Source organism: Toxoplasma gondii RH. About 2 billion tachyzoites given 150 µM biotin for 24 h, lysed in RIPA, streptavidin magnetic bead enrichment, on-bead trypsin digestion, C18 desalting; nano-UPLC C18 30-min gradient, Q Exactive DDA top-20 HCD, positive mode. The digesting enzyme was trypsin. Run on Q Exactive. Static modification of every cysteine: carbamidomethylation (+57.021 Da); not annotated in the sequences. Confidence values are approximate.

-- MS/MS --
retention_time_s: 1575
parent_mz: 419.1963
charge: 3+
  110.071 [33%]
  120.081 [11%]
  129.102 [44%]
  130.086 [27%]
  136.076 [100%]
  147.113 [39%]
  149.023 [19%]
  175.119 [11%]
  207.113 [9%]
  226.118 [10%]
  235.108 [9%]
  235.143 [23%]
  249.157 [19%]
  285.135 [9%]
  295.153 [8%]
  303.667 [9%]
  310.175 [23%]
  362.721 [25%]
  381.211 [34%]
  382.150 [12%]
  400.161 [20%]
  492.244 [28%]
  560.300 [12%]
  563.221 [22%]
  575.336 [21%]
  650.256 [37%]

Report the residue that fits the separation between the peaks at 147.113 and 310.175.
Between the peaks lies a gap of 163.062, matching tyrosine (Y), for which the residue mass is 163.063.

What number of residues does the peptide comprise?
10 amino acid residues.

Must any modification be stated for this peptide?
No, nothing to report.

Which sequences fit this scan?
DFHYSPQAYK
Confidence in the match: 0.99

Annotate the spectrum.
147.113 (y1+ +K), 310.175 (y2+ +Y), 381.211 (y3+ +A), 303.667 (y5++ +PQ), 400.161 (b3+ +DFH), 563.221 (b4+ +Y), 650.256 (b5+ +S), 129.102 (y1-H2O+), 130.086 (y1-NH3+), 492.244 (y4-NH3+), 295.153 (y5-NH3++), 382.150 (b3-H2O+), 235.108 (a2+), 226.118 (PQ internal), 285.135 (FH internal), 110.071 (imm. H), 120.081 (imm. F), 136.076 (imm. Y)

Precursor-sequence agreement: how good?
+0.1 ppm, based on a calculated m/z of 419.1963.

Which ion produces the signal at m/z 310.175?
The peak at m/z 310.175 belongs to y2+, i.e. the last 2 residues (YK), charge 1+.

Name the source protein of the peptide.
V-type proton ATPase subunit C (BN1205_100750, B6K9L7), residues 272 to 281.